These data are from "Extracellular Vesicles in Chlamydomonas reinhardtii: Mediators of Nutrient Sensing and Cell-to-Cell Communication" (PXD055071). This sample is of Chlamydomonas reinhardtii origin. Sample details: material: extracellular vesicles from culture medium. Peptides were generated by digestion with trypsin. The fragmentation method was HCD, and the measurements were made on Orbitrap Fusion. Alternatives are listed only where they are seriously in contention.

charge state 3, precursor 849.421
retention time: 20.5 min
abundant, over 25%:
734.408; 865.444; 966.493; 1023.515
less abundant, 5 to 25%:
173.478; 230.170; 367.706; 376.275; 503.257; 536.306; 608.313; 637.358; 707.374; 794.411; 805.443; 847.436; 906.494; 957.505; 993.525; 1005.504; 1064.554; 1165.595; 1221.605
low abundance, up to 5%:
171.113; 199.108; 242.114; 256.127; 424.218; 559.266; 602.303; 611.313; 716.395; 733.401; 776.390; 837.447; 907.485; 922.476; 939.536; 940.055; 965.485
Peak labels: 376.275 -> y1 +K(+229.16), 536.306 -> y2 +C(+57.02), 637.358 -> y3 +T, 734.408 -> y4 +P, 367.706 -> y4^2, 805.443 -> y5 +A, 906.494 -> y6 +T, 993.525 -> y7 +S, 1064.554 -> y8 +A, 1165.595 -> y9 +T, 608.313 -> b3 +(+229.16)-FAC(+57.02), 707.374 -> b4 +V, 794.411 -> b5 +S, 865.444 -> b6 +A, 966.493 -> b7 +T, 1023.515 -> b8 +G, 1221.605 -> b10 +PT, 716.395 -> y4-H2O, 776.390 -> b5-H2O, 847.436 -> b6-H2O, 1005.504 -> b8-H2O, 837.447 -> a6, 171.113 -> int(PT-CO), 199.108 -> int(PT), 256.127 -> int(TGP), 230.170 -> tag ion
Suggested sequence: (+229.16)-FAC(+57.02)VSATGPTC(+57.02)TASTAPTC(+57.02)K(+229.16), probability 99%
Explained intensity: 87% | Cleavages seen: 16 of 19 | Taxon: Chlamydomonas reinhardtii